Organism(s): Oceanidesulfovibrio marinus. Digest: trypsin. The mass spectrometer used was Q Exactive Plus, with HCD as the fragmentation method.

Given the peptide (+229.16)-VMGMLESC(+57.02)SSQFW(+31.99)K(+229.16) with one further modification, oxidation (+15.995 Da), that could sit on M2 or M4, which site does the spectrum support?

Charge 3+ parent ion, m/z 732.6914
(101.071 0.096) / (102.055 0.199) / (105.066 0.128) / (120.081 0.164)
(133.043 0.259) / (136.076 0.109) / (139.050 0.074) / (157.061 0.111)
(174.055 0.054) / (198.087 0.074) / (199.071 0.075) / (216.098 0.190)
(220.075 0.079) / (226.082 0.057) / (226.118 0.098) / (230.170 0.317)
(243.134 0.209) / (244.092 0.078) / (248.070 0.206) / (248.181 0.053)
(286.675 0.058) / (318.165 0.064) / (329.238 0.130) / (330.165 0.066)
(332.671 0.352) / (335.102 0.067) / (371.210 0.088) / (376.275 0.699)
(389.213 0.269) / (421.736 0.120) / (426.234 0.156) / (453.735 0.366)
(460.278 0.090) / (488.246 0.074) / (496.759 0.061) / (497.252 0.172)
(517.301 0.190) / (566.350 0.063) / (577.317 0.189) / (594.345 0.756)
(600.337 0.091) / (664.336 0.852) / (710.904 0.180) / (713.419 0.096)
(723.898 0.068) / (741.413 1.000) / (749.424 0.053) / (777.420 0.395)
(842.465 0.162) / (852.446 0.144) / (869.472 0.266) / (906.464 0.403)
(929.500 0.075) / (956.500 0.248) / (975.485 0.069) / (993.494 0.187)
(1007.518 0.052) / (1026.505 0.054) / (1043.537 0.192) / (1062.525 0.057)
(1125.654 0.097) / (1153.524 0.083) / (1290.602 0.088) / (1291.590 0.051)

When tested against b2 at 460.278 and b3 at 517.301, the placement at M4 holds and the placement at M2 does not. The modification is on M4: (+229.16)-VMGM(+15.99)LESC(+57.02)SSQFW(+31.99)K(+229.16).

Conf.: 90%
Labelled peaks: 376.275 y1, 594.345 y2, 741.413 y3, 371.210 y3++, 869.472 y4, 956.500 y5, 1043.537 y6, 1290.602 y8, 329.238 b1, 460.278 b2, 517.301 b3, 664.336 b4, 777.420 b5, 906.464 b6, 993.494 b7, 1153.524 b8, 577.317 y2-NH3, 852.446 y4-NH3, 1026.505 y6-NH3, 600.337 b4-CH4SO, 713.419 b5-CH4SO, 842.465 b6-CH4SO, 929.500 b7-CH4SO, 975.485 b7-H2O, 749.424 a5, 198.087 int(SQ-H2O), 216.098 int(SQ), 220.075 int(SC(+57.02)-CO), 243.134 int(LE), 248.070 int(SC(+57.02)), 330.165 int(LES), 335.102 int(SC(+57.02)S), 101.071 immonium Q, 102.055 immonium E, 120.081 immonium F, 133.043 immonium C(cam), 230.170 whole tag